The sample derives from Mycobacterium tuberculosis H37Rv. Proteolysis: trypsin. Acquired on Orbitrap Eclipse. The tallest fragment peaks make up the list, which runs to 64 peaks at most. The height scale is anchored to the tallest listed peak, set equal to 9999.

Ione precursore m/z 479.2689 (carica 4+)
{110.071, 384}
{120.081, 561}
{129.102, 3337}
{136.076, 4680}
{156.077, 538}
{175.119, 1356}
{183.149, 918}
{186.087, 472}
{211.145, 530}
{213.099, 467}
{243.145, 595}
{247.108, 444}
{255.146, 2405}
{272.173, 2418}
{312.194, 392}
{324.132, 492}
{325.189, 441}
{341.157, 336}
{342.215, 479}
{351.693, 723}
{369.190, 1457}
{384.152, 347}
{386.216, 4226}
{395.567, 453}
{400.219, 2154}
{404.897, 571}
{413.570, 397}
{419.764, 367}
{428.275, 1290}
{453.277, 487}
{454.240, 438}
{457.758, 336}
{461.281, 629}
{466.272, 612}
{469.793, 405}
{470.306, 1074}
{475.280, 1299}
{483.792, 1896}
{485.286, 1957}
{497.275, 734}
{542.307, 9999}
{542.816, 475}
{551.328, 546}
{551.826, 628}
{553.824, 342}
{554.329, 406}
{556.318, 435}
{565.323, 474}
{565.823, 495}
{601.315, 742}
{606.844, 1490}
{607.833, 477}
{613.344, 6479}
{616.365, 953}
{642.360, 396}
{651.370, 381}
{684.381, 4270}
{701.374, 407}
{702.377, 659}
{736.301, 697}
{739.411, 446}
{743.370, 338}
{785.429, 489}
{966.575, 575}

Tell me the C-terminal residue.
R, arginine.

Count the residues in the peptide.
It contains 18 residues.

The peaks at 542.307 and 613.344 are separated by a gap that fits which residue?
Between the peaks lies a gap of 71.037, matching alanine (A), for which the residue mass is 71.037.

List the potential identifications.
KVNKPLTGQYTAAGVNPR (very high, 99%)

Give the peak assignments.
136.076 imm Y; 175.119 y1; 186.087 int GQ; 211.145 b2-NH3; 243.145 y4^2; 255.146 y2-NH3; 272.173 y2; 312.194 int PLT; 325.189 b3-NH3; 342.215 b3; 369.190 y3-NH3; 386.216 y3; 400.219 int LTGQ; 419.764 b8^2; 470.306 b4; 475.280 b9-NH3^2; 483.792 b9^2; 485.286 y4; 497.275 int PLTGQ; 542.307 y5; 556.318 b10-H2O^2; 565.323 b10^2; 565.823 b10^2 M+1; 606.844 b11-H2O^2; 613.344 y6; 642.360 b12-H2O^2; 651.370 b12^2; 684.381 y7; 785.429 y8; 966.575 b9

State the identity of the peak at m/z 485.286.
The signal at m/z 485.286 is annotated y4: the last 4 residues (VNPR), charge 1+.

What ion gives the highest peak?
The ion y5 gives the peak at m/z 542.307; it corresponds to the last 5 residues (GVNPR), charge 1+.

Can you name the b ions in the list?
b3, b4, b8, b9, b10 and b12.